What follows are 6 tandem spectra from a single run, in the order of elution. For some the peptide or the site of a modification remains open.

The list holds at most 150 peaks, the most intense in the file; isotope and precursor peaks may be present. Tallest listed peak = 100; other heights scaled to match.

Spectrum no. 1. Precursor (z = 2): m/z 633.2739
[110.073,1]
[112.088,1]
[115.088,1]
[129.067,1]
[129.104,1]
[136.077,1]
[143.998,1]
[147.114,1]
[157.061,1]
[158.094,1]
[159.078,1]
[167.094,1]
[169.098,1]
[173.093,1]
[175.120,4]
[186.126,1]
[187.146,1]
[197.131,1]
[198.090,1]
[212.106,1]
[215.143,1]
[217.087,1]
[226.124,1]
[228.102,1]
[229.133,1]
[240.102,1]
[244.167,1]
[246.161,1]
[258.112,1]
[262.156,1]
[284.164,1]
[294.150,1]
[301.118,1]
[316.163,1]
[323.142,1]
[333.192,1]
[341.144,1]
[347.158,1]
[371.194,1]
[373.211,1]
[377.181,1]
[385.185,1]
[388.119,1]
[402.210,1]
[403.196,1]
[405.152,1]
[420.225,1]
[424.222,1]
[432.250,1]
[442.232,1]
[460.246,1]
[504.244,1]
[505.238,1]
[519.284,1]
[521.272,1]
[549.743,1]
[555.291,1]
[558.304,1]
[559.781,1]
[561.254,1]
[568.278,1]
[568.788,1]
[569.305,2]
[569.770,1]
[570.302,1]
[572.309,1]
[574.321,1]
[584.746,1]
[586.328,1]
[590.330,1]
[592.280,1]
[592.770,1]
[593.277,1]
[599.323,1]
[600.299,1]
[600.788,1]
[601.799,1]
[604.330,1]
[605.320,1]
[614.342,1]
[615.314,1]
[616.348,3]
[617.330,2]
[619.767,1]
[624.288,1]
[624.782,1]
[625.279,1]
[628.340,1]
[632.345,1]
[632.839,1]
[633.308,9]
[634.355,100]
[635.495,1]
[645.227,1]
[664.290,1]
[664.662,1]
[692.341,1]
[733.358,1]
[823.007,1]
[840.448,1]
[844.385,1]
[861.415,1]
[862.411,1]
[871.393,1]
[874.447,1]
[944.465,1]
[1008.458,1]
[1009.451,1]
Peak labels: 175.120 [y1+ +R] | 262.156 [y2+ +S] | 377.181 [y3+ +S[Formyl]] | 505.238 [y4+ +Q] | 733.358 [y6+ +EV] | 861.415 [y7+ +Q] | 1008.458 [y8+ +M[Oxidation]] | 258.112 [b2+ +QE] | 405.152 [b3+ +M[Oxidation]] | 158.094 [y1-NH3+] | 294.150 [y5-NH3++] | 844.385 [y7-NH3+] | 240.102 [b2-H2O+] | 388.119 [b3-NH3+] | 645.227 [b5-NH3+] | 624.288 [p-H2O++] | 624.782 [p-NH3++] | 112.088 [imm(R-NH3)] | 625.279 [p-NH3++ isotope]
Assignment: QEM[Oxidation]QEVQS[Formyl]SR [moderate]; alternatively QEM[Oxidation]QEVQSS[Formyl]R [very low]
From protein: Heterogeneous nuclear ribonucleoproteins A2/B1 (HNRNPA2B1, P22626); Residues: 191-200; Organism: Homo sapiens

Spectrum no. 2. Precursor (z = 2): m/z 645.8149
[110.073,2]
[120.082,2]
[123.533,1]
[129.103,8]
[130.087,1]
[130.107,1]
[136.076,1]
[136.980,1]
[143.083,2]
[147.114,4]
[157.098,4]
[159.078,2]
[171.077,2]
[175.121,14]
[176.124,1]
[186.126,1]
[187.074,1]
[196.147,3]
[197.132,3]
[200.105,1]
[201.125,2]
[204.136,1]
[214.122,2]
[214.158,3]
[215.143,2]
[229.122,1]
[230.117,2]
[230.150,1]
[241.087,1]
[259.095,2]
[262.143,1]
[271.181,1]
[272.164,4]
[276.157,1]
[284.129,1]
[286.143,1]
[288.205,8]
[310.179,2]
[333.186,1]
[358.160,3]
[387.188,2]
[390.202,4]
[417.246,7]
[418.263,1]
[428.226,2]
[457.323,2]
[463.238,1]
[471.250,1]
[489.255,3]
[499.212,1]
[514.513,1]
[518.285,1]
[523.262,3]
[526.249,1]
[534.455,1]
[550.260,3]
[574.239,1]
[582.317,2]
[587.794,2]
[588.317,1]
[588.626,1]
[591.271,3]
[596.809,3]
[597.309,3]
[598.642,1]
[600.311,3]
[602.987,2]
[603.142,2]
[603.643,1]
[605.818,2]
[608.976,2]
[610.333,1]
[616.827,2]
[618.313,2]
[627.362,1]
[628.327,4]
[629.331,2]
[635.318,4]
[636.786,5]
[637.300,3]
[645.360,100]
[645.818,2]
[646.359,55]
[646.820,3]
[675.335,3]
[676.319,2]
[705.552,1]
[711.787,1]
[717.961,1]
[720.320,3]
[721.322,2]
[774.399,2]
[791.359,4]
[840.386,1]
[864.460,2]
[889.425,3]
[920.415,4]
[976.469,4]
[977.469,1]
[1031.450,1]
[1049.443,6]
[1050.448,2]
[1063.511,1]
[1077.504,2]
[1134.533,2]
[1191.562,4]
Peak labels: 147.114 [y1+ +K] | 276.157 [y2+ +E] | 390.202 [y3+ +N] | 675.335 [y5+ +E[Carbamidomethyl]V] | 774.399 [y6+ +V] | 889.425 [y7+ +D] | 976.469 [y8+ +S] | 1077.504 [y9+ +T] | 1134.533 [y10+ +G] | 1191.562 [y11+ +G] | 157.098 [b2+ +VG] | 214.122 [b3+ +G] | 130.087 [y1-NH3+] | 471.250 [y4-H2O+] | 499.212 [b6-H2O+] | 129.103 [a2+] | 186.126 [a3+] | 637.300 [p-NH3++] | 645.818 [p++] | 130.107 [a2+ isotope] | 977.469 [y8+ isotope]
Assignment: VGGTSDVE[Carbamidomethyl]VNEK [moderate]

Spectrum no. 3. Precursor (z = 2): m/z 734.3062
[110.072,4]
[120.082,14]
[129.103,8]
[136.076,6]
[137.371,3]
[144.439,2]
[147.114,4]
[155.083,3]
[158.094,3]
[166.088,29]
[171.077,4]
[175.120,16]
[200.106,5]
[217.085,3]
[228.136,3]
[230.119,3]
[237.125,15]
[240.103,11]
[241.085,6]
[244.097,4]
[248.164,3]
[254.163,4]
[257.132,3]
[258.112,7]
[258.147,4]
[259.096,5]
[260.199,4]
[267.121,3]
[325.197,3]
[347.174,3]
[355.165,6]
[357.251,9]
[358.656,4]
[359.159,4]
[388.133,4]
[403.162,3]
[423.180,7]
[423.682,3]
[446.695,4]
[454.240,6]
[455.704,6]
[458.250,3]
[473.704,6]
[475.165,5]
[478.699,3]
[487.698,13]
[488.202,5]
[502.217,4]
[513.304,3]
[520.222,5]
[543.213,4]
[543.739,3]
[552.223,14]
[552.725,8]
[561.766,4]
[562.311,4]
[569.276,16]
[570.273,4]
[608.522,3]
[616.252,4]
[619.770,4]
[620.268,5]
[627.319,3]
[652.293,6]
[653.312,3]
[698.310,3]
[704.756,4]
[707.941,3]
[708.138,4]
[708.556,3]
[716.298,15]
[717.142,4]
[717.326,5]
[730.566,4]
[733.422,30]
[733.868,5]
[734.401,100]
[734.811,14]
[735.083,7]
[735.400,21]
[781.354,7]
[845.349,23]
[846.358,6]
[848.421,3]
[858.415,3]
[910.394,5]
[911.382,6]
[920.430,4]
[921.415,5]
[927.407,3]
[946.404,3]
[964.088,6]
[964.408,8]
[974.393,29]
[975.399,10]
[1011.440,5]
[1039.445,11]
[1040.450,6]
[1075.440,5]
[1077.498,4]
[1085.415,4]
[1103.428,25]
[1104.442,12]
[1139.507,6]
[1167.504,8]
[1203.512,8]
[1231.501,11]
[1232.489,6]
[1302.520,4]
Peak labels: 166.088 [y1+ +F] | 237.125 [y2+ +A] | 254.163 [b2+ +RP] | 325.197 [b3+ +A] | 454.240 [b4+ +E] | 569.276 [b5+ +D] | 716.298 [b6+ +M[Oxidation]] | 358.656 [b6++] | 845.349 [b7+ +E] | 423.180 [b7++] | 974.393 [b8+ +E] | 487.698 [b8++] | 1103.428 [b9+ +E] | 552.223 [b9++] | 1231.501 [b10+ +Q] | 616.252 [b10++] | 1302.520 [b11+ +A] | 347.174 [y3-H2O+] | 698.310 [b6-H2O+] | 781.354 [b7-CH4SO+] | 910.394 [b8-CH4SO+] | 478.699 [b8-H2O++] | 1085.415 [b9-H2O+] | 543.213 [b9-H2O++] | 1167.504 [b10-CH4SO+] | 946.404 [a8+] | 1075.440 [a9+] | 200.106 [internal-QA] | 241.085 [internal-EE-H2O] | 258.112 [internal-EQ] | 259.096 [internal-EE] | 120.082 [imm(F)] | 423.682 [b7++ isotope] | 488.202 [b8++ isotope] | 552.725 [b9++ isotope] | 846.358 [b7+ isotope] | 975.399 [b8+ isotope]
Assignment: RPAEDM[Oxidation]EEEQAF [very high]
Modifications: oxidation on M6; Molecular formula: C60H90N16O25S; Precursor error: -0.4 ppm; Bond coverage: 10 of 11; From protein: Heterogeneous nuclear ribonucleoprotein K (HNRNPK, P61978); Residues: 22-33; Organism: Homo sapiens

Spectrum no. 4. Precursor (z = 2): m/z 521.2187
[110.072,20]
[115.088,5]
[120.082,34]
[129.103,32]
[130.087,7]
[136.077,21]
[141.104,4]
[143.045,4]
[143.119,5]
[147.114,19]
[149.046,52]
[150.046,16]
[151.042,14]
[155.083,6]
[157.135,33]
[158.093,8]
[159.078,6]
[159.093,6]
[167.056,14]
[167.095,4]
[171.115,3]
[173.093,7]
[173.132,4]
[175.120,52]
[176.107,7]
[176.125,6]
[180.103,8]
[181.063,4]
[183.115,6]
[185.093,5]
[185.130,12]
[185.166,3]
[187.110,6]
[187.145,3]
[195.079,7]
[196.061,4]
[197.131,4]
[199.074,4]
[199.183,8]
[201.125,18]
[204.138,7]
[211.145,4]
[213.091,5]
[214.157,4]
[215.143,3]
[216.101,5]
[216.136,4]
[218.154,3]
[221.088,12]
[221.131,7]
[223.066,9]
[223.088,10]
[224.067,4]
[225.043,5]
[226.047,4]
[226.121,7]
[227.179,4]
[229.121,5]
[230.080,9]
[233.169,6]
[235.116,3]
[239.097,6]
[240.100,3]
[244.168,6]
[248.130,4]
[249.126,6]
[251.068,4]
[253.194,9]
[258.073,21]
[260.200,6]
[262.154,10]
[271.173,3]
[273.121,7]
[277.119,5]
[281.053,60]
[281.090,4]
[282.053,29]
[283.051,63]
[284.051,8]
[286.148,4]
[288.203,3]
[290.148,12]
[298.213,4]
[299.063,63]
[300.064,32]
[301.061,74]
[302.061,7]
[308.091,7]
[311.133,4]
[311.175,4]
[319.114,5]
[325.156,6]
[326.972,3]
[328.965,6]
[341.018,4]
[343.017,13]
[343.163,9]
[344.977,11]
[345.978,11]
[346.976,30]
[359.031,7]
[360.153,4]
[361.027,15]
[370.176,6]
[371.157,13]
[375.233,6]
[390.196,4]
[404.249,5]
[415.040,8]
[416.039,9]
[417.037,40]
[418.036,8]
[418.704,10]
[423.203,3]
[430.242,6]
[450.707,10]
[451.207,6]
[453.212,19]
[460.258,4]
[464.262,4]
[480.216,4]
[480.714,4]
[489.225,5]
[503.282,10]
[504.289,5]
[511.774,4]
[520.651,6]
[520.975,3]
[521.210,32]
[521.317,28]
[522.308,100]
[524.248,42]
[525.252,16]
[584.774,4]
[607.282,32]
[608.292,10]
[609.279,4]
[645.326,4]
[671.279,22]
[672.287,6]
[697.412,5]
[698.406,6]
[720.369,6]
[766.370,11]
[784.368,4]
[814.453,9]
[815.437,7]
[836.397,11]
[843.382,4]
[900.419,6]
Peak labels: 175.120 [y1+ +R] | 290.148 [y2+ +D] | 453.212 [y3+ +Y] | 524.248 [y4+ +A] | 671.279 [y5+ +M[Oxidation]] | 784.368 [y6+ +L] | 143.045 [b2+ +[Formyl]-GG] | 258.073 [b3+ +D] | 371.157 [b4+ +L] | 158.093 [y1-NH3+] | 273.121 [y2-NH3+] | 607.282 [y5-CH4SO+] | 720.369 [y6-CH4SO+] | 766.370 [y6-H2O+] | 230.080 [a3+] | 343.163 [a4+] | 489.225 [p-CH4SO++] | 136.077 [imm(Y)] | 176.125 [y1+ isotope] | 525.252 [y4+ isotope] | 672.287 [y5+ isotope]
Assignment: [Formyl]-GGDLM[Oxidation]AYDR [high]
Modifications: formylation on the N-terminus and oxidation on M5; Molecular formula: C42H64N12O17S; Precursor error: -0.4 ppm; Bond coverage: 7 of 8; From protein: Heterogeneous nuclear ribonucleoprotein K (HNRNPK, P61978); Residues: 317-325; Organism: Homo sapiens

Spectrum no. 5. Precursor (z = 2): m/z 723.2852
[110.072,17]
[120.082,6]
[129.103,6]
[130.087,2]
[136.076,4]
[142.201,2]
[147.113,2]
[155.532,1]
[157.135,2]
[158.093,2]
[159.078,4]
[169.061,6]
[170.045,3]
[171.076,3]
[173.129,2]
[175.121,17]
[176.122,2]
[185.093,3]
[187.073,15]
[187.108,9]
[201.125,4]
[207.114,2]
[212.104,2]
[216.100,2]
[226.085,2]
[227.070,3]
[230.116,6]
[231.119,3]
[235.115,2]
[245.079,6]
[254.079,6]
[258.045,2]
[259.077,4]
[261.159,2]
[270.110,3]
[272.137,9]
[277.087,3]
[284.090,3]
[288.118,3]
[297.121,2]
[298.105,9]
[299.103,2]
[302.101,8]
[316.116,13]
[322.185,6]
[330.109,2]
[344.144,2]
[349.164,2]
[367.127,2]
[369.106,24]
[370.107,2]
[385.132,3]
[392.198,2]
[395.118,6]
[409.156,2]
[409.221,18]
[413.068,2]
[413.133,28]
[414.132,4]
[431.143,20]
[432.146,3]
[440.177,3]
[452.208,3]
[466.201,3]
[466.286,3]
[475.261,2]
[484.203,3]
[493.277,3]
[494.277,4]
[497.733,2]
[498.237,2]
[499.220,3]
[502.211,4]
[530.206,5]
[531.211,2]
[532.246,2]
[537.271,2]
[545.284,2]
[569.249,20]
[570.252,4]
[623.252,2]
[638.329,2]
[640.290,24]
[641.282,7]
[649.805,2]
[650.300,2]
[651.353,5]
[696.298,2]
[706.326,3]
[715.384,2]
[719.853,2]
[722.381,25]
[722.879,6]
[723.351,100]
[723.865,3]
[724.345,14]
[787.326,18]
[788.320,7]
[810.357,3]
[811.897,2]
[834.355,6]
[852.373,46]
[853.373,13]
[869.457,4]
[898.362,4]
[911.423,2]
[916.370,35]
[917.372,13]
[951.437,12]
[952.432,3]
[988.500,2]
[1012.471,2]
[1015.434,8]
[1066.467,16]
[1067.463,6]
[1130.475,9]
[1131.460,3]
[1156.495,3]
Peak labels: 175.121 [y1+ +R] | 322.185 [y2+ +F] | 409.221 [y3+ +S] | 569.249 [y4+ +C[Carbamidomethyl]] | 640.290 [y5+ +A] | 787.326 [y6+ +M[Oxidation]] | 916.370 [y7+ +E] | 1015.434 [y8+ +V] | 1130.475 [y9+ +D] | 187.073 [b2+ +[Formyl]-TG] | 316.116 [b3+ +E] | 431.143 [b4+ +D] | 530.206 [b5+ +V] | 158.093 [y1-NH3+] | 392.198 [y3-NH3+] | 852.373 [y7-CH4SO+] | 898.362 [y7-H2O+] | 951.437 [y8-CH4SO+] | 499.220 [y8-H2O++] | 1066.467 [y9-CH4SO+] | 169.061 [b2-H2O+] | 298.105 [b3-H2O+] | 413.133 [b4-H2O+] | 159.078 [a2+] | 288.118 [a3+] | 245.079 [internal-ED] | 259.077 [internal-EM[Oxidation]-H2O] | 277.087 [internal-EM[Oxidation]] | 284.090 [internal-GED-H2O] | 302.101 [internal-GED] | 344.144 [internal-EDV] | 120.082 [imm(F)] | 176.122 [y1+ isotope] | 414.132 [b4-H2O+ isotope] | 432.146 [b4+ isotope] | 531.211 [b5+ isotope] | 570.252 [y4+ isotope] | 853.373 [y7-CH4SO+ isotope] | 917.372 [y7+ isotope] | 1067.463 [y9-CH4SO+ isotope]
Assignment: [Formyl]-TGEDVEM[Oxidation]AC[Carbamidomethyl]SFR [moderate]; alternatively T[Formyl]GEDVEM[Oxidation]AC[Carbamidomethyl]SFR [very low]
From protein: V-set and transmembrane domain-containing protein 2-like protein (VSTM2L, Q96N03); Residues: 54-65; Organism: Homo sapiens

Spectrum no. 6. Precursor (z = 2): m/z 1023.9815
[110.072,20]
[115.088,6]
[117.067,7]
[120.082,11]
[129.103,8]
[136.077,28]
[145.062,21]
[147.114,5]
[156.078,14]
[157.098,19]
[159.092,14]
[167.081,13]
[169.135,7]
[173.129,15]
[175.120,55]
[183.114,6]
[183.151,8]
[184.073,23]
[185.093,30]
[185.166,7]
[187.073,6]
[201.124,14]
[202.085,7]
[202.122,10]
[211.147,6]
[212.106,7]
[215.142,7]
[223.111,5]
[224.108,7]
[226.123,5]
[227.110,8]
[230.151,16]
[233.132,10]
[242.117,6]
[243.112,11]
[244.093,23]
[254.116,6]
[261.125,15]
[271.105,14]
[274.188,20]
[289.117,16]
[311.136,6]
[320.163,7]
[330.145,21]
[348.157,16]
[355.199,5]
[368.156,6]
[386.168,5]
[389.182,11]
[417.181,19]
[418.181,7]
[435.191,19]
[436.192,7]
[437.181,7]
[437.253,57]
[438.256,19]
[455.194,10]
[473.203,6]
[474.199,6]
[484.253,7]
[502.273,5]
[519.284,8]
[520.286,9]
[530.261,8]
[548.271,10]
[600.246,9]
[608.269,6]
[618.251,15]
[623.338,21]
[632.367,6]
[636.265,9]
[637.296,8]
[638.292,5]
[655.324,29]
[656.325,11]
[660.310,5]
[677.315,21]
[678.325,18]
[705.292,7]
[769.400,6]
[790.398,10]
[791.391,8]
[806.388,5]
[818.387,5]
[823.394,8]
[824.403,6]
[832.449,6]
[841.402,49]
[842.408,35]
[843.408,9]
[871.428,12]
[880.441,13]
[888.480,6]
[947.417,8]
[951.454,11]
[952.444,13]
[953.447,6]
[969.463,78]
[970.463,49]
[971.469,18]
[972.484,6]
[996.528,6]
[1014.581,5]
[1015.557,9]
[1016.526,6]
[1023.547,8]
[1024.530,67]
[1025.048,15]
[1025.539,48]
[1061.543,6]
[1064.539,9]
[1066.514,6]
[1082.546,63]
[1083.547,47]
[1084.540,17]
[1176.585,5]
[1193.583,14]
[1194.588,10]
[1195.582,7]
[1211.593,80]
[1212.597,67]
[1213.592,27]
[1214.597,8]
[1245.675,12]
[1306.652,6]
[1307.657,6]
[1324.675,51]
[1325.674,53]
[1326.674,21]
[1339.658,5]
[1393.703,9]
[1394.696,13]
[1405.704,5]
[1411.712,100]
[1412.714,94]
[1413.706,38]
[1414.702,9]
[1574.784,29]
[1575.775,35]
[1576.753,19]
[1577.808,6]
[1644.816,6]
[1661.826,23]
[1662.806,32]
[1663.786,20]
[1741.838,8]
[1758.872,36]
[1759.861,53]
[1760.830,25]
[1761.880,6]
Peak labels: 175.120 [y1+ +R] | 274.188 [y2+ +V] | 437.253 [y3+ +Y] | 655.324 [y4+ +W[Dioxidation]] | 841.402 [y5+ +W] | 969.463 [y6+ +Q] | 1082.546 [y7+ +I] | 1211.593 [y8+ +E] | 1324.675 [y9+ +L] | 1411.712 [y10+ +S] | 1574.784 [y11+ +Y] | 1661.826 [y12+ +S] | 1758.872 [y13+ +P] | 145.062 [b2+ +GS] | 202.085 [b3+ +G] | 289.117 [b4+ +S] | 386.168 [b5+ +P] | 473.203 [b6+ +S] | 636.265 [b7+ +Y] | 638.292 [y4-NH3+] | 952.444 [y6-NH3+] | 1193.583 [y8-H2O+] | 1306.652 [y9-H2O+] | 1307.657 [y9-NH3+] | 1393.703 [y10-H2O+] | 1394.696 [y10-NH3+] | 1741.838 [y13-NH3+] | 871.428 [y13-NH3++] | 184.073 [b3-H2O+] | 271.105 [b4-H2O+] | 368.156 [b5-H2O+] | 455.194 [b6-H2O+] | 618.251 [b7-H2O+] | 705.292 [b8-H2O+] | 818.387 [b9-H2O+] | 947.417 [b10-H2O+] | 117.067 [a2+] | 608.269 [a7+] | 157.098 [internal-SP-CO] | 167.081 [internal-SP-H2O] | 173.129 [internal-SL-CO] | 183.114 [internal-SL-H2O] | 185.093 [internal-SP] | 201.124 [internal-SL] | 242.117 [internal-GSP] | 330.145 [internal-PSY-H2O] | 348.157 [internal-PSY] | 435.191 [internal-SPSY] | 548.271 [internal-PSYSL] | 677.315 [internal-PSYSLE] | 136.077 [imm(Y)] | 159.092 [imm(W)] | 436.192 [internal-SPSY isotope] | 438.256 [y3+ isotope] | 656.325 [y4+ isotope] | 678.325 [internal-PSYSLE isotope] | 842.408 [y5+ isotope] | 843.408 [y5+ 2nd isotope] | 953.447 [y6-NH3+ isotope] | 970.463 [y6+ isotope] | 971.469 [y6+ 2nd isotope] | 1083.547 [y7+ isotope] | 1084.540 [y7+ 2nd isotope] | 1194.588 [y8-H2O+ isotope] | 1195.582 [y8-H2O+ 2nd isotope] | 1212.597 [y8+ isotope] | 1213.592 [y8+ 2nd isotope] | 1214.597 [y8+ 3rd isotope] | 1325.674 [y9+ isotope] | 1326.674 [y9+ 2nd isotope] | 1412.714 [y10+ isotope] | 1413.706 [y10+ 2nd isotope] | 1414.702 [y10+ 3rd isotope] | 1575.775 [y11+ isotope] | 1759.861 [y13+ isotope]
Assignment: GSGSPSYSLEIQWW[Dioxidation]YVR [low]; alternatively GSGSPSYSLEIQW[Dioxidation]WYVR [very low]
From protein: V-set and transmembrane domain-containing protein 2-like protein (VSTM2L, Q96N03); Residues: 66-82; Organism: Homo sapiens

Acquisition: The sample was sourced from Homo sapiens. Recorded for this sample: strain: LNCaP; material: cells; health: prostate cancer; genotype: overexpression of 3xFlag-VSTM2L; treatment: anti-Flag pull-down of VSTM2L; extract: anti-Flag immunoprecipitate, gel bands. Proteolysis: trypsin. Tandem mass spectra were obtained on Q Exactive HF by means of HCD fragmentation.